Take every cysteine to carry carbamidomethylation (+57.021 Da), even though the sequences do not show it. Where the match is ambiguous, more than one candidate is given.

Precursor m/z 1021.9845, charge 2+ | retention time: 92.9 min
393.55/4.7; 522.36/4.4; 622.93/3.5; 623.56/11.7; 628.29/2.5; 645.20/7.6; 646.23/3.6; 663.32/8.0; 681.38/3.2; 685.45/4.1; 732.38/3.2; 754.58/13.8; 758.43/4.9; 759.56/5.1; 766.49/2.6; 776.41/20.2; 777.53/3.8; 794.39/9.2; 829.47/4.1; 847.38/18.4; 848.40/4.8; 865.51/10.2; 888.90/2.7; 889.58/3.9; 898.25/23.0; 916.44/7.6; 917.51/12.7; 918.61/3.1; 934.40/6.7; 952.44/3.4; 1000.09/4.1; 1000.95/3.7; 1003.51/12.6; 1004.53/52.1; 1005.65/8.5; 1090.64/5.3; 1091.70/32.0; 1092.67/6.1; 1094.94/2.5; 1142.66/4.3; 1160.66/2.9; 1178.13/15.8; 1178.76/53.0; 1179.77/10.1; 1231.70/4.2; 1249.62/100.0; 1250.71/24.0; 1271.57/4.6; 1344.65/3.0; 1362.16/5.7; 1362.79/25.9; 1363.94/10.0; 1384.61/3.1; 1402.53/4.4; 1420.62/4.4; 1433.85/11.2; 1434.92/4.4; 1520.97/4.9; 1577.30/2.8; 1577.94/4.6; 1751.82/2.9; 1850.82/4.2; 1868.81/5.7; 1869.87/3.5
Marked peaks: [(393.55, "y3"), (522.36, "y4"), (623.56, "y5"), (754.58, "y6"), (917.51, "y7"), (1004.53, "y8"), (1091.70, "y9"), (1178.76, "y10"), (1249.62, "y11"), (1362.79, "y12"), (1433.85, "y13"), (1520.97, "y14"), (1577.94, "y15"), (898.25, "y17++"), (681.38, "b7"), (794.39, "b8"), (865.51, "b9"), (952.44, "b10"), (1420.62, "b14"), (1160.66, "y10-H2O"), (1231.70, "y11-H2O"), (1344.65, "y12-H2O"), (663.32, "b7-H2O"), (776.41, "b8-H2O"), (847.38, "b9-H2O"), (934.40, "b10-H2O"), (1271.57, "b13-H2O"), (1402.53, "b14-H2O"), (766.49, "a8"), (777.53, "b8-H2O iso1"), (848.40, "b9-H2O iso1"), (918.61, "y7 iso1"), (1005.65, "y8 iso1"), (1092.67, "y9 iso1"), (1179.77, "y10 iso1"), (1250.71, "y11 iso1"), (1363.94, "y12 iso1"), (1434.92, "y13 iso1")]
Hits:
  TFGCGSAIASSSYMTELVR(+6.02), 99%
Chemical formula: C80[13C]6H137N23O30S2; Monoisotopic mass: 2041.9544 Da; Error: +0.0 ppm; Protein match: Iron sulfur cluster assembly protein 2, mitochondrial (ISU2, Q12056); Location: 85-103

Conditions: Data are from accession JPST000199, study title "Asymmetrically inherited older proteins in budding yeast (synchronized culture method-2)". Taxon: Saccharomyces cerevisiae. The sample: run type: fraction series; material: mother cells; time: one synchronized cell cycle from virgin G1 cells; fraction: 10. Peptides were produced with trypsin as the protease. Instrument: LTQ Orbitrap. MS2 resolution: low (0.5 m/z tolerance).